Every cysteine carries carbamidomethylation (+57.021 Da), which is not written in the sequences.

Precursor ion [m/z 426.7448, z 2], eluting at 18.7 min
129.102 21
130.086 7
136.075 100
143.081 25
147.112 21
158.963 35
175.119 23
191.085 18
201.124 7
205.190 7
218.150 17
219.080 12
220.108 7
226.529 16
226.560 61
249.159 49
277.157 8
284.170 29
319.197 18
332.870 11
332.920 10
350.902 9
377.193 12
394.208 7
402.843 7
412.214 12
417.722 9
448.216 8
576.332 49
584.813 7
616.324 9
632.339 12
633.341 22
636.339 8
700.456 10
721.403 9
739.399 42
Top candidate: IYGTVTAK 0.99
PTMs: none | Elemental formula: C39H65N9O12 | Share of listed intensity explained: 46% | Bond coverage: 5 of 7 | Observed mass: 851.475 Da
Annotated peaks:
136.075: imm Y
249.159: a2+
576.332: y6+
739.399: y7+
147.112: y1+
129.102: y1-H2O+
319.197: y3+
218.150: y2+
277.157: b2+
201.124: y2-NH3+
130.086: y1-NH3+

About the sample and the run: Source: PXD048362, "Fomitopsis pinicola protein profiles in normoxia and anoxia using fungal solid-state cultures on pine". The sample is from Fomitopsis pinicola. Peptides were generated by digestion with trypsin. The mass spectrometer was Orbitrap Exploris 480.